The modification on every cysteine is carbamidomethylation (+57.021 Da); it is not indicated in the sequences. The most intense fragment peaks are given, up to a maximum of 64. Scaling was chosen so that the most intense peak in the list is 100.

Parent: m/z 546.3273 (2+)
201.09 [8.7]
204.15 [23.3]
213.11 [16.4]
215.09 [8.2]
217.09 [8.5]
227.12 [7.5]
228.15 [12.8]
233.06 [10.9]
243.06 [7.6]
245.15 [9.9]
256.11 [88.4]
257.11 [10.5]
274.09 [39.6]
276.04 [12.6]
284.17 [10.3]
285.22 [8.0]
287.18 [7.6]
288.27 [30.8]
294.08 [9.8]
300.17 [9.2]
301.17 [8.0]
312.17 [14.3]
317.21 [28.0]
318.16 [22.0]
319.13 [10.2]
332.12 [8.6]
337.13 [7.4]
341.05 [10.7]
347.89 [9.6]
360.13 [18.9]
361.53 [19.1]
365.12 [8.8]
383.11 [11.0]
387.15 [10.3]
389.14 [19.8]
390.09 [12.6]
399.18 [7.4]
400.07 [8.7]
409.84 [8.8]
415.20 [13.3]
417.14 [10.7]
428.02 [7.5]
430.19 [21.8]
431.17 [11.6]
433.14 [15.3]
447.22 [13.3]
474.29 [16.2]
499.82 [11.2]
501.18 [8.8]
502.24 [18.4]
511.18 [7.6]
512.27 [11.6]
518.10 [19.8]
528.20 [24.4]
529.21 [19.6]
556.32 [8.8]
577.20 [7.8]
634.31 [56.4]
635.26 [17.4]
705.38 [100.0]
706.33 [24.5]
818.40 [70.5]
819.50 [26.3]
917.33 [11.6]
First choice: SSVLAGFLLGK, 0.99
PTMs: none
Calculated mass: 1090.6386 Da
Explained intensity: 47%
Backbone bonds with an ion: 7 of 10
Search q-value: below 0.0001
Interpreted peaks:
705.38: y7+
256.11: b3-H2O+
818.40: y8+
634.31: y6+
274.09: b3+
317.21: y3+
819.50: y8+ M+1
706.33: y7+ M+1
204.15: y2+
430.19: y4+
635.26: y6+ M+1
387.15: b4+
300.17: y3-NH3+
409.84: y8++
577.20: y5+

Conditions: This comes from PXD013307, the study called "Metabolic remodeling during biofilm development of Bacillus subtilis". The analysed material came from Bacillus subtilis subsp. subtilis NCIB 3610 = ATCC 6051 = DSM 10. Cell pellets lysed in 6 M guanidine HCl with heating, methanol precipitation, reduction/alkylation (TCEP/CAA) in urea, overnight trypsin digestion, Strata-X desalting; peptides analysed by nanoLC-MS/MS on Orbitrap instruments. Digestion: trypsin. Fragmentation was carried out by HCD. MS2 resolution: low (0.5 m/z tolerance).